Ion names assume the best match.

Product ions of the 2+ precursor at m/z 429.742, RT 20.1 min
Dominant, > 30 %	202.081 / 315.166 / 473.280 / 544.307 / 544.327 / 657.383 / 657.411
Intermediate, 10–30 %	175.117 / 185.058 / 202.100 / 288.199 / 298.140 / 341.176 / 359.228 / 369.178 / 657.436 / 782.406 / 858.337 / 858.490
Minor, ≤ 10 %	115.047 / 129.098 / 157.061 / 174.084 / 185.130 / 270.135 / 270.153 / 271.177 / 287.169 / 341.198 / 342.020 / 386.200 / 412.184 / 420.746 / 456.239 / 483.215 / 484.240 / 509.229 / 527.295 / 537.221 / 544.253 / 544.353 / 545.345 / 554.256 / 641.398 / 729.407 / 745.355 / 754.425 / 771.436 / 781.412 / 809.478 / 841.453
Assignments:
| m/z | ion |
|---|---|
| 175.117 | y1 |
| 288.199 | y2 |
| 473.280 | y4 |
| 544.327 | y5 |
| 657.411 | y6 |
| 771.436 | y7 |
| 202.081 | b2 |
| 315.166 | b3 |
| 386.200 | b4 |
| 271.177 | y2-NH3 |
| 527.295 | y5-NH3 |
| 754.425 | y7-NH3 |
| 185.058 | b2-NH3 |
| 298.140 | b3-NH3 |
| 369.178 | b4-NH3 |
| 483.215 | b5-NH3 |
| 554.256 | b6-NH3 |
| 174.084 | a2 |
| 287.169 | a3 |
| 420.746 | precursor-H2O(2+) |
Putative peptide: SNLANALR
Estimated confidence: confident
Close rivals: none close
Modified residues: none
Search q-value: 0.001
Taxon: Opisthorchis viverrini

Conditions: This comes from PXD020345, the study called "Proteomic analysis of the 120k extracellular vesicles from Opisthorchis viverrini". Source species: Opisthorchis viverrini. Recorded for this sample: material: 120k extracellular vesicles from adult worm excretory/secretory products; medium: RPMI 1640 with 1% glucose; extract: surface peptides (trypsin shaving). The protease used was trypsin. For these measurements the instrument was TripleTOF 6600.